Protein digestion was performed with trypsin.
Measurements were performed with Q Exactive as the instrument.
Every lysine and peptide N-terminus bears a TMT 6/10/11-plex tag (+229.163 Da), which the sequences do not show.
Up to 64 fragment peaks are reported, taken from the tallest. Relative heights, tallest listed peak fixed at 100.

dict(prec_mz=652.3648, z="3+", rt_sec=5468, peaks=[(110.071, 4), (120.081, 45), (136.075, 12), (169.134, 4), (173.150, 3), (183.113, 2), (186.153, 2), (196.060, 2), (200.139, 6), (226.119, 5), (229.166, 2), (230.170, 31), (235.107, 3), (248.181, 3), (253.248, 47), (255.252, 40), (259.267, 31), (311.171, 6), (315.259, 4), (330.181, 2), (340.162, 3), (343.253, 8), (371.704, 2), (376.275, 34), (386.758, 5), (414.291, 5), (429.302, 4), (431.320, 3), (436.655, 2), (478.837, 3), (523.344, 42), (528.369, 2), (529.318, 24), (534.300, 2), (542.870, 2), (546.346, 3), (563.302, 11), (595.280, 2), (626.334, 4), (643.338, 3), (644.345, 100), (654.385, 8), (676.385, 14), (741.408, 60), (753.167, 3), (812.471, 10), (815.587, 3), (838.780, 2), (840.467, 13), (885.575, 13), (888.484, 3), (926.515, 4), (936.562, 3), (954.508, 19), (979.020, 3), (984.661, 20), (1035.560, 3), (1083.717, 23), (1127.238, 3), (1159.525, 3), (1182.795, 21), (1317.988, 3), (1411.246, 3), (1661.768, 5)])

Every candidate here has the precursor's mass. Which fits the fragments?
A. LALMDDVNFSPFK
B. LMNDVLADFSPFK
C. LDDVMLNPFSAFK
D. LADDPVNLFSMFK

Candidate D. The matched b and y ions number 6 for A, 4 for B, 3 for C and 10 for D.

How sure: 99%
What each peak is: 120.081 (imm. F), 230.170 (whole tag), 235.107 (int(FS)), 311.171 (int(PVN)), 315.259 (a1), 343.253 (b1), 376.275 (y1), 414.291 (b2), 523.344 (y2), 529.318 (b3), 626.334 (b4-18), 644.345 (b4), 654.385 (y3), 812.471 (a6), 840.467 (b6), 888.484 (y5), 926.515 (a7), 954.508 (b7)